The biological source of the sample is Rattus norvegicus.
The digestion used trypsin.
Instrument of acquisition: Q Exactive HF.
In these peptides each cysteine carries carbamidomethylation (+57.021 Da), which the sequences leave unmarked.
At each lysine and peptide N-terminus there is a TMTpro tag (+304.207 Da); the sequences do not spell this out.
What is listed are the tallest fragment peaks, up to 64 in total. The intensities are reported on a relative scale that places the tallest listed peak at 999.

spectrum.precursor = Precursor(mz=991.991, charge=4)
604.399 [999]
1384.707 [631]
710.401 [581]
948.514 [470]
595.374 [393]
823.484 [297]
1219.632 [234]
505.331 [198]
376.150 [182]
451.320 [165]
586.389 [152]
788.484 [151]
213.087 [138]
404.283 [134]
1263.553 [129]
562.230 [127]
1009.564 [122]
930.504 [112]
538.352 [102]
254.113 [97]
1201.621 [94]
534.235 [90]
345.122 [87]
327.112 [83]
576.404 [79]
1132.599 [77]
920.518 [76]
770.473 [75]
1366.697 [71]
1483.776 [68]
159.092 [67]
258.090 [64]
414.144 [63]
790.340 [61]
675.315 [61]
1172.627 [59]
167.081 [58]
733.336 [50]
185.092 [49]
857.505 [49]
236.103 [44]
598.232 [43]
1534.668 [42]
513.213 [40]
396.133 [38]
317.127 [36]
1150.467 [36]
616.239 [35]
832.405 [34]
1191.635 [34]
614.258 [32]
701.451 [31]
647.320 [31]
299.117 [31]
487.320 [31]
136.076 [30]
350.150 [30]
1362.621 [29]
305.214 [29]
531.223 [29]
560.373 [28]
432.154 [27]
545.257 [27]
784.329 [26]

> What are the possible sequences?
VTVPSCPSSPCSSVTSSTENLVPDYWIDGSK
Conf.: 99%

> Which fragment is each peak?
604.399 (b3), 1384.707 (y9), 710.401 (y4), 948.514 (b6), 595.374 (y3), 823.484 (y5), 1219.632 (b9), 505.331 (b2), 376.150 (int. PDY), 451.320 (y1), 586.389 (b3-H2O), 788.484 (b5), 213.087 (int. PD), 404.283 (b1), 562.230 (int. PDYW), 1009.564 (y6), 930.504 (b6-H2O), 538.352 (y2), 345.122 (int. PSC), 327.112 (int. PSC-H2O), 576.404 (a3), 1132.599 (b8), 920.518 (a6), 770.473 (b5-H2O), 1366.697 (y9-H2O), 1483.776 (y10), 159.092 (imm. W), 258.090 (int. CP), 790.340 (int. PDYWID), 675.315 (int. PDYWI), 1172.627 (y7), 167.081 (int. PS-H2O), 185.092 (int. PS), 616.239 (int. PSCPSS), 1191.635 (a9), 701.451 (b4), 487.320 (b2-H2O), 136.076 (imm. Y), 350.150 (int. YW), 305.214 (cleaved tag), 531.223 (int. PCSSV), 432.154 (int. SCPS)